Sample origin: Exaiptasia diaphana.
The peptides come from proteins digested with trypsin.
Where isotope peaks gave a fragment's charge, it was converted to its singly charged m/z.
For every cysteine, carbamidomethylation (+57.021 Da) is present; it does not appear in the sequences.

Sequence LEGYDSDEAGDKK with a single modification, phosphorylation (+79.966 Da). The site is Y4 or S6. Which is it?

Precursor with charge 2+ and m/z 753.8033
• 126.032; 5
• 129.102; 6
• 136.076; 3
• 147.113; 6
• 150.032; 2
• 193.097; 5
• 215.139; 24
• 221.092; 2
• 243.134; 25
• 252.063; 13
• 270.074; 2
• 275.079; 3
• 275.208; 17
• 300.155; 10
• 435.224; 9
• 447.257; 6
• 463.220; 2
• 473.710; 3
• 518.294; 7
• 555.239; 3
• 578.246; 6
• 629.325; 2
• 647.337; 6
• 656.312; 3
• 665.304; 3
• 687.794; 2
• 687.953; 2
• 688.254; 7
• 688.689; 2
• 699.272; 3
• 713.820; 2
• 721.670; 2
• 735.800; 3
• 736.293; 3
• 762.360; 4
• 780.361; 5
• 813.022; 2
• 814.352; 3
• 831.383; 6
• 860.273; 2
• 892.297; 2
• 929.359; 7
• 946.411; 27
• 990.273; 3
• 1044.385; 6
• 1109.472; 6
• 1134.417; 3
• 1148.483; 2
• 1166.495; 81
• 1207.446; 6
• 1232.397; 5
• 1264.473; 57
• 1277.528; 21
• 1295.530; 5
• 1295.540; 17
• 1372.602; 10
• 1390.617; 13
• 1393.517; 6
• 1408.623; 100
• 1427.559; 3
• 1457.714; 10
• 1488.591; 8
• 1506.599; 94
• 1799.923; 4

S6 is the modified position, so the peptide reads LEGYDS(ph)DEAGDKK. ion(s): b5 at 578.246, y8 at 929.359 and y9 at 1044.385 | fits: S6 | does not fit: Y4.

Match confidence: firm
Peak identities: prec = 1506.599 | y11-H3PO4 = 1166.495 | y11 = 1264.473 | y9-H3PO4 = 946.411 | b2 = 243.134 | a2 = 215.139 | y2 = 275.208 | y12-H3PO4 = 1295.540 | b3 = 300.155 | a4 = 435.224 | y12-H2O++ = 688.254 | y5 = 518.294 | y8 = 929.359 | y6 = 647.337 | y10-H3PO4 = 1109.472 | y1 = 147.113 | y10 = 1207.446 | y9 = 1044.385 | y1-H2O = 129.102 | y8-H3PO4 = 831.383 | y12 = 1393.517 | b5 = 578.246 | y4 = 447.257 | int. GY-CO = 193.097 | b11 = 1232.397 | y7 = 762.360 | y10-H3PO4++ = 555.239 | b11-H3PO4 = 1134.417 | y9-H3PO4++ = 473.710 | immonium Y = 136.076 | b7 = 860.273 | b4 = 463.220 | y6-H2O = 629.325 | int. GY = 221.092